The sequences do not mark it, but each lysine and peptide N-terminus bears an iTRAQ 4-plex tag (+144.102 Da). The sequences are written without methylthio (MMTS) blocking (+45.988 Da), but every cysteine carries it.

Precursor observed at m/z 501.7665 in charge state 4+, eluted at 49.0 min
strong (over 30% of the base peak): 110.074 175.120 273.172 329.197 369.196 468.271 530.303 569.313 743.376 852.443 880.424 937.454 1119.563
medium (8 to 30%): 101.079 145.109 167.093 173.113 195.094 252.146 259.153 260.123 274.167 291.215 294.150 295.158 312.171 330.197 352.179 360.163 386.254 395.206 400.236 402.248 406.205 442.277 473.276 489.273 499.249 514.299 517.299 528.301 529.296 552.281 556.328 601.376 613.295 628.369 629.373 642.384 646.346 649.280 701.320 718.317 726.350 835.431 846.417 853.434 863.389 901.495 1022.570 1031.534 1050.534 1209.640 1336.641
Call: QIQNDHGISAQVTVGHR
Match probability: 99%
Modifications: only the fixed ones | Theoretical neutral mass: 2003.0419 Da | Mass error: -2.5 ppm | Backbone bonds with an ion: 10 of 16 | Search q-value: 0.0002 | Measured neutral mass: 2003.037 Da | Residues whose order the peaks leave open: Q3-D5, S9-V12, G15-H16
Ion assignments: 110.074 = immonium H; 145.109 = tag ion; 175.120 = y1; 273.172 = b1; 352.179 = y3-NH3; 369.196 = y3; 386.254 = b2; 468.271 = y4; 552.281 = y5-NH3; 569.313 = y5; 726.350 = b5-NH3; 743.376 = b5; 852.443 = a6; 880.424 = b6; 937.454 = b7; 1050.534 = b8; 1119.563 = b9-H2O

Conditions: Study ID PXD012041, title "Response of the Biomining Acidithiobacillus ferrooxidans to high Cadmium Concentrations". The sample comes from Acidithiobacillus ferrooxidans ATCC 53993. Sample conditions: strain: ATCC 53993; material: cells; itraq mix: control (114), adapted to 100 mM CdSO4 (115), 60 min shock in 75 mM CdSO4 (116). Proteolysis was carried out with trypsin. Mass spectrometer: TripleTOF 5600.